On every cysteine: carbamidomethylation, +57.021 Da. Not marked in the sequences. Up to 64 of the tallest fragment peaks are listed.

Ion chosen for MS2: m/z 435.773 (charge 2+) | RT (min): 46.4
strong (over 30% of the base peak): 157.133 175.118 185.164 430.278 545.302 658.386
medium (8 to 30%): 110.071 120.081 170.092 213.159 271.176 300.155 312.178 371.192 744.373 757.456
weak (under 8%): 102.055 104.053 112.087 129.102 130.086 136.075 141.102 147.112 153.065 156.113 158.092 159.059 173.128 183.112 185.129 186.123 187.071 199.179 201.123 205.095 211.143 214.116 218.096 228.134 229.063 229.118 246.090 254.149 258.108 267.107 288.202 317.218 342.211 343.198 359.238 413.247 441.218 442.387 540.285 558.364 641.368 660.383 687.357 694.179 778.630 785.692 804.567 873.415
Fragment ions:
| m/z | ion |
|---|---|
| 175.118 | y1 +R |
| 288.202 | y2 +I |
| 359.238 | y3 +A |
| 430.278 | y4 +A |
| 545.302 | y5 +D |
| 658.386 | y6 +L |
| 757.456 | y7 +V |
| 213.159 | b2 +IV |
| 158.092 | y1-NH3 |
| 271.176 | y2-NH3 |
| 342.211 | y3-NH3 |
| 413.247 | y4-NH3 |
| 185.164 | a2 |
| 187.071 | int DA |
| 201.123 | int LD-CO |
| 229.118 | int LD |
| 258.108 | int DAA |
| 300.155 | int LDA |
| 371.192 | int LDAA |
| 112.087 | R-NH3 immonium |
Proposed sequence: IVLDAAIR 0.99
Molecular formula: C39H71N11O11 | Bonds covered: 7 of 7
Likely co-fragmented peptide: AINMEGFVEHR/3 at m/z 434.88, with b2 185.129, y2 312.178, y3 441.218, y4 540.285, y5 687.357, y6 744.373, y7 873.415

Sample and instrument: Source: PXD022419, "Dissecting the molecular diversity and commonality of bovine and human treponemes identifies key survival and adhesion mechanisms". Recorded for this sample: material: cell pellet. Protein cleavage by trypsin. These spectra were measured on Q Exactive.